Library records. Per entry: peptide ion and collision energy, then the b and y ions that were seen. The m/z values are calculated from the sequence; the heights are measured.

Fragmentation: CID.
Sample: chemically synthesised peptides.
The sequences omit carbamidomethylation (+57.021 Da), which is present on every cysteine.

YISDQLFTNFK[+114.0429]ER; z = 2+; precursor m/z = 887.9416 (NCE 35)
277.155 4 b2
304.162 6 y2
364.187 2 b3
454.733 1 y6^2
479.214 7 b4
528.267 2 y7^2
546.299 25 y3
607.272 11 b5
648.838 4 y9^2
693.368 34 y4
706.352 3 y10^2
720.356 17 b6
736.364 2 b11^2
749.868 21 y11^2
806.410 3 y12^2
807.411 49 y5
867.425 11 b7
908.458 81 y6
968.472 4 b8
1055.527 100 y7
1082.515 4 b9
1168.611 33 y8
1229.584 5 b10
1296.670 11 y9
1411.696 3 y10
1471.722 4 b11
1498.729 11 y11
1600.764 4 b12

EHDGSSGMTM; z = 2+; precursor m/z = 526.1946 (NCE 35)
150.058 7 y1
251.106 68 y2
267.109 4 b2
382.136 6 b3
401.145 4 b8^2
439.157 6 b4
451.669 55 b9^2
461.673 10 y9^2
613.221 6 b6
670.243 6 b7
785.280 4 y8
801.283 100 b8
902.331 72 b9

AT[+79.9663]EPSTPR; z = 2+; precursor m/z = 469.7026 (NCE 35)
175.119 2 y1
253.058 7 b2
272.172 38 y2
279.156 5 y5^2
343.677 3 y6^2
373.219 7 y3
382.101 13 b3
434.184 4 y7^2
460.251 45 y4
557.304 100 y5
566.186 5 b5
667.233 12 b6
686.347 19 y6
764.286 1 b7

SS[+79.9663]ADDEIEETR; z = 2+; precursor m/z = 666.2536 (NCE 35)
255.038 4 b2
276.167 27 y2
326.075 11 b3
405.209 44 y3
441.102 6 b4
503.720 3 y8^2
534.252 100 y4
539.238 6 y9^2
556.129 5 b5
622.738 8 y10^2
647.336 43 y5
685.171 5 b6
776.378 19 y6
798.255 15 b7
891.405 24 y7
927.298 8 b8
1006.432 29 y8
1056.340 6 b9
1077.469 11 y9
1157.388 3 b10

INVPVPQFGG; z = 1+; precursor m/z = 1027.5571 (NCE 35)
505.241 100 y5
523.324 4 b5
620.377 2 b6
701.362 89 y7
748.435 8 b7
800.430 15 y8
895.504 38 b8
914.473 3 y9
952.525 13 b9

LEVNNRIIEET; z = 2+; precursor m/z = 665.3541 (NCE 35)
243.134 18 b2
249.108 7 y2
342.202 39 b3
363.698 7 b6^2
378.151 18 y3
420.240 4 b7^2
476.782 14 b8^2
491.235 14 y4
494.757 14 y8^2
541.304 32 b9^2
544.291 7 y9^2
570.288 7 b5
604.319 14 y5
605.825 89 b10^2
608.812 29 y10^2
726.389 11 b6
760.420 7 y6
839.473 36 b7
874.463 11 y7
952.557 100 b8
988.506 11 y8
1081.600 39 b9
1087.574 18 y9
1210.643 4 b10

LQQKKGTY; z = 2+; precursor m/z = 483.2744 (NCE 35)
182.081 15 y1
242.150 61 b2
283.129 8 y2
340.150 3 y3
342.214 2 b6^2
362.703 8 y6^2
370.208 15 b3
392.737 28 b7^2
426.732 29 y7^2
468.245 26 y4
498.303 2 b4
596.340 35 y5
626.398 13 b5
683.420 6 b6
724.399 100 y6
784.468 9 b7
852.457 2 y7

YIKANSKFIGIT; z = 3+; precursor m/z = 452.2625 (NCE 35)
277.155 3 b2
403.255 6 y4
405.250 1 b3
440.250 5 y8^2
533.308 2 b9^2
539.816 2 y10^2
561.819 6 b10^2
618.361 100 b11^2

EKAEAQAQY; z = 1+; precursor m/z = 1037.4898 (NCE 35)
310.140 2 y2
329.182 5 b3
381.177 2 y3
458.225 4 b4
509.235 8 y4
529.262 7 b5
580.273 12 y5
657.320 27 b6
709.315 5 y6
728.357 45 b7
780.352 19 y7
856.416 100 b8
908.447 17 y8

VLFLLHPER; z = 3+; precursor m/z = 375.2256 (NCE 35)
213.160 11 b2
326.182 2 y5^2
382.724 1 y6^2
456.259 100 y7^2
512.801 6 y8^2